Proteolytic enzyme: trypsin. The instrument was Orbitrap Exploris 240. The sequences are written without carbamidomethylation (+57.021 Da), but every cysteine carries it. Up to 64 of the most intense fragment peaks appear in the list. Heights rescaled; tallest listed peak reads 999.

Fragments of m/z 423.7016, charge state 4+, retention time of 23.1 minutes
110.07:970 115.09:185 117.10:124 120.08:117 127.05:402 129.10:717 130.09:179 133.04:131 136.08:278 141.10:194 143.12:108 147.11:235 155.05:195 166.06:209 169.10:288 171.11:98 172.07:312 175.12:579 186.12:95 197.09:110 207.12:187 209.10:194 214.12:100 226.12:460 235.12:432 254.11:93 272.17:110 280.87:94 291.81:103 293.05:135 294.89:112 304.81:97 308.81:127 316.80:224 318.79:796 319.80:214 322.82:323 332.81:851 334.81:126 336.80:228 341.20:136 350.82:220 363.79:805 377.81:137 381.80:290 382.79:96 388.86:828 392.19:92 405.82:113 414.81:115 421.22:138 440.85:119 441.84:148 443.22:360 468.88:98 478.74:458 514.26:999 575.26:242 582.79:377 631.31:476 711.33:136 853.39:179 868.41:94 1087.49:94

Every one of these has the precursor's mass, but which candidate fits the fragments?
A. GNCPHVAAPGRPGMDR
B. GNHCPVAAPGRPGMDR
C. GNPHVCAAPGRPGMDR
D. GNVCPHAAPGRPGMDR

GNVCPHAAPGRPGMDR, option D. Looking at matched b and y ions, we get 6 for A, 6 for B, 6 for C and 11 for D.

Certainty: 99%
Interpreted peaks: H immonium (110.07) | C(cam) immonium (133.04) | b_2-NH3 (155.05) | b_2 (172.07) | y_1 (175.12) | internal-APG (226.12) | b_3-NH3 (254.11) | y_11(3+) (388.86) | y_12(3+) (421.22) | y_8(2+) (443.22) | y_9(2+) (478.74) | y_10(2+) (514.26) | y_5 (575.26) | y_11(2+) (582.79) | y_12(2+) (631.31) | y_13(2+) (711.33) | y_8-NH3 (868.41)